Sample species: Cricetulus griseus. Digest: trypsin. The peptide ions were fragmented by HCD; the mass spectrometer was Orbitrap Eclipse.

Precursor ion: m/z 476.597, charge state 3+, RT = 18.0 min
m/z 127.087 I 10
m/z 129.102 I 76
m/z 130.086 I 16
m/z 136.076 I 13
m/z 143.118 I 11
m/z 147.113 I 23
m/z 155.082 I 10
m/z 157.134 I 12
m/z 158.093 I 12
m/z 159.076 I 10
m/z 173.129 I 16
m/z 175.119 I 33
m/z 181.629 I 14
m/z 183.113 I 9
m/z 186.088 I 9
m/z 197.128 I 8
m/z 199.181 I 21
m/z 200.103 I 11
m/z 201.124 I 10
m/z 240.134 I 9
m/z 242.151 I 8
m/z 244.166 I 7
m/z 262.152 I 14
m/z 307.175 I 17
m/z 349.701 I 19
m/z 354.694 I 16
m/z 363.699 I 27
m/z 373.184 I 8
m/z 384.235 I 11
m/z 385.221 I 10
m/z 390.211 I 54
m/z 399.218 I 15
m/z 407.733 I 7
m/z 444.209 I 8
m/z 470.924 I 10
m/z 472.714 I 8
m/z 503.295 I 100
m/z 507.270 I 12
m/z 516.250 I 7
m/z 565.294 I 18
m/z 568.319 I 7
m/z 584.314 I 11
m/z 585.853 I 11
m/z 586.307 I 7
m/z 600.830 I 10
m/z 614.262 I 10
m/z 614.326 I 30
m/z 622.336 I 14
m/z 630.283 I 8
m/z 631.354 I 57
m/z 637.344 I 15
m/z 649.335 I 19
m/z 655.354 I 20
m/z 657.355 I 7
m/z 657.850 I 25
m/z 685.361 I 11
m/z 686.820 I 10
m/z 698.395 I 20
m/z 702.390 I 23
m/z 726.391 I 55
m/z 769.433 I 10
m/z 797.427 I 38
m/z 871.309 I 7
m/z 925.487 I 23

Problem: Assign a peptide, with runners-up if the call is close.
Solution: LNRPSSAAQLQSR
How sure: 0.99

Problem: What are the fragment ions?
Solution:
m/z 503.295: y4
m/z 631.354: y5
m/z 726.391: b7
m/z 390.211: y3
m/z 797.427: b8
m/z 175.119: y1
m/z 614.326: y5-NH3
m/z 363.699: b7 2+
m/z 657.850: y12 2+
m/z 925.487: b9
m/z 702.390: y6
m/z 655.354: b6
m/z 698.395: a7
m/z 649.335: y12-NH3 2+
m/z 307.175: y5-H2O 2+
m/z 354.694: b7-H2O 2+
m/z 637.344: b6-H2O
m/z 399.218: b8 2+
m/z 262.152: y2
m/z 158.093: y1-NH3
m/z 685.361: y6-NH3
m/z 384.235: b3
m/z 200.103: AQ internal
m/z 159.076: SA internal
m/z 470.924: parent-NH3 3+
m/z 600.830: y11 2+
m/z 769.433: a8
m/z 373.184: y3-NH3
m/z 242.151: QL internal
m/z 568.319: b5

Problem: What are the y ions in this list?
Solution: y1, y2, y3, y4, y5, y6, y11 and y12.

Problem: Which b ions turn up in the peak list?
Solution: b3, b5, b6, b7, b8 and b9.